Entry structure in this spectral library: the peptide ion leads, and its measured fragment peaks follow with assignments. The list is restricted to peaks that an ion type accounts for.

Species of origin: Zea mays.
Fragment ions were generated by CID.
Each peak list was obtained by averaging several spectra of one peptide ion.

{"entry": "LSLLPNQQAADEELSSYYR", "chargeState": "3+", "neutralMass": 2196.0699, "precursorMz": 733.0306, "mz_values": [296.199, 314.208, 468.224, 501.246, 539.265, 588.273, 675.313, 788.391, 917.445, 1046.481, 1161.507, 1232.548], "intensity_values": [100, 37, 26, 29, 23, 31, 59, 40, 29, 29, 22, 47], "ann": ["b3-H2O", "b3", "internal PNQQ", "y3", "internal PNQQA", "y4", "y5", "y6", "y7", "y8", "y9", "y10"]}
Assignment confidence: 0.99

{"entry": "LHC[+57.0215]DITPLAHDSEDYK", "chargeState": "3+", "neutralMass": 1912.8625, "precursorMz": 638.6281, "mz_values": [310.171, 411.173, 490.188, 526.198, 587.761, 600.922, 641.267, 740.333, 802.845, 832.356, 832.847, 893.354, 964.380, 1174.510], "intensity_values": [75, 65, 25, 52, 43, 90, 32, 33, 100, 76, 69, 73, 39, 52], "ann": ["y2", "b3", "internal C[+57.0215]DIT", "b4", "y10^2+", "y15^3+", "y5", "b6", "b14^2+", "y14^2+", "y14^2+ isotope", "y7", "y8", "y10"]}
Assignment confidence: 0.99

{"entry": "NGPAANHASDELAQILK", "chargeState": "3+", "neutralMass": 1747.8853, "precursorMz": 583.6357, "mz_values": [269.119, 323.130, 484.305, 501.333, 526.609, 545.613, 572.367, 577.623, 612.823, 669.843, 685.451, 705.363, 740.880, 789.409, 814.490, 817.921, 929.527, 1016.550, 1047.400, 1087.574], "intensity_values": [21, 21, 15, 30, 63, 26, 71, 33, 19, 44, 28, 59, 100, 78, 25, 45, 23, 28, 17, 31], "ann": ["b3", "b4-NH3", "y4-NH3", "y4", "y15^3+", "y16^3+", "y5", "p-H2O^3+", "y11^2+", "y12^2+", "y6", "y13^2+", "y14^2+", "y15^2+", "y7", "y16^2+", "y8", "y9", "b11-NH3", "y10"]}
Assignment confidence: 0.99

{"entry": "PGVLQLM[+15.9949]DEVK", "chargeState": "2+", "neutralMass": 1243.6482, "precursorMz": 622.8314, "mz_values": [246.177, 254.145, 367.232, 490.236, 495.284, 590.822, 608.365, 613.820, 637.278, 686.365, 750.356, 814.427, 815.417, 861.392, 870.425, 878.420, 927.501, 991.504, 992.495, 993.512, 999.467, 1083.583, 1090.564, 1147.594], "intensity_values": [40, 55, 25, 44, 68, 89, 29, 28, 77, 33, 78, 38, 24, 38, 44, 72, 54, 100, 45, 34, 51, 33, 23, 63], "ann": ["y2", "b3", "b4", "y4", "b5", "p-CH4SO^2+", "b6", "p-H2O^2+", "y5", "y6-CH4SO", "y6", "y7-CH4SO", "y7-CH4SO isotope", "y7-NH3", "b8", "y7", "y8-CH4SO", "y8", "y8 isotope", "y8 2nd isotope", "b9", "y10-CH4SO", "y9", "y10"]}
Assignment confidence: 0.99